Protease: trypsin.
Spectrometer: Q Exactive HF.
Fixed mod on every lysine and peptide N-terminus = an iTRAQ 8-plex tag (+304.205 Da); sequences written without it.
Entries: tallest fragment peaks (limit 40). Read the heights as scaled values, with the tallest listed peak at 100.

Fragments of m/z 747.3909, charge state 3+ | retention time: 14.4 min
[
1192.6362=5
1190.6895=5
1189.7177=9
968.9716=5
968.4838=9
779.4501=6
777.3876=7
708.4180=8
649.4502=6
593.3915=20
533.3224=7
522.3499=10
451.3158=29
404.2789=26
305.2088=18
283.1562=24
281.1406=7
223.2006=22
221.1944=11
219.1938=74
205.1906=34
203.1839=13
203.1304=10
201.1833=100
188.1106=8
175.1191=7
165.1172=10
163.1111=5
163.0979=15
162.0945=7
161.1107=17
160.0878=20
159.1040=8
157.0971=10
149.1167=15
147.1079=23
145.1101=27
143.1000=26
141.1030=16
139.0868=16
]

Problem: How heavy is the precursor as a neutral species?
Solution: Result 2239.151 Da; calc: (m/z − 1.00728) × 3.

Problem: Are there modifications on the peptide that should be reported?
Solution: No reportable modification.

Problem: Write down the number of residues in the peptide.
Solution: 15 residues.

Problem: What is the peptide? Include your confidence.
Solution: VEEDRDGVEQADAAK
Assignment confidence: 99%
Next best: -

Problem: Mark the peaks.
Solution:
- 305.2088: tag ion
- 404.2789: b1
- 451.3158: y1
- 522.3499: y2
- 533.3224: b2
- 593.3915: y3
- 708.4180: y4
- 777.3876: b4
- 779.4501: y5
- 1192.6362: y9

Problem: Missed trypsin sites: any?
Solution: 1, C-terminal to R5.